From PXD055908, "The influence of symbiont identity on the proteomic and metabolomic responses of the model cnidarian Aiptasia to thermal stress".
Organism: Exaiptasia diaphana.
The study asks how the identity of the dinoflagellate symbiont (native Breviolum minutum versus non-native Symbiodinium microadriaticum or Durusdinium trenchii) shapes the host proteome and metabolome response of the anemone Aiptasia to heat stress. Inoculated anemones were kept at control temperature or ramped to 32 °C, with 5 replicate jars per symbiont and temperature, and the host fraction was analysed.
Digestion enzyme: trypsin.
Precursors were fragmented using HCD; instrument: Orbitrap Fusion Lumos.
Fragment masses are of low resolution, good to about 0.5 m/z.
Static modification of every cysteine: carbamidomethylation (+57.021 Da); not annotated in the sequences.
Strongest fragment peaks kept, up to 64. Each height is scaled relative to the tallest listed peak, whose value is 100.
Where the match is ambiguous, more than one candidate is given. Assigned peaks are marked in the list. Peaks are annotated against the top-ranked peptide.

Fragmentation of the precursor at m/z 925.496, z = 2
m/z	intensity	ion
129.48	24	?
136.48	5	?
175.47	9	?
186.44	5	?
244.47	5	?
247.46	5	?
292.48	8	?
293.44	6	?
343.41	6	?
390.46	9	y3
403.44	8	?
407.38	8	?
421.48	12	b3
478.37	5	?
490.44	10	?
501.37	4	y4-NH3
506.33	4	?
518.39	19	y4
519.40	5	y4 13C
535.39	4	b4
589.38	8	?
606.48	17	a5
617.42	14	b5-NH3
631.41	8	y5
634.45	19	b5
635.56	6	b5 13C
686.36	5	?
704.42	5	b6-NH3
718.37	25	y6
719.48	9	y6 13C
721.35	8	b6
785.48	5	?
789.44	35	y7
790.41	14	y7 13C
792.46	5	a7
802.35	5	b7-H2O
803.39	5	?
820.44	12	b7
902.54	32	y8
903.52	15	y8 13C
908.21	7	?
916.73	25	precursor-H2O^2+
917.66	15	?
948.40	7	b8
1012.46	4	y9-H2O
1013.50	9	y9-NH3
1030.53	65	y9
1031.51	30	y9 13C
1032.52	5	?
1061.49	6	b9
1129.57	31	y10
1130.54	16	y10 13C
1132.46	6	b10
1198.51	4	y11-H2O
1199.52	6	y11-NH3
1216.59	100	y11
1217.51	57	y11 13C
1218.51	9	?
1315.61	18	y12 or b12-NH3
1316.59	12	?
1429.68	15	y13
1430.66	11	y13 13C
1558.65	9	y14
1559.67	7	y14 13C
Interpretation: KYENVSVQLASLQSQR (very high)
Monoisotopic mass: 1848.9694 Da
Bonds covered: 12 of 15
Stretches of unproven order: K1-Y2, S14-R16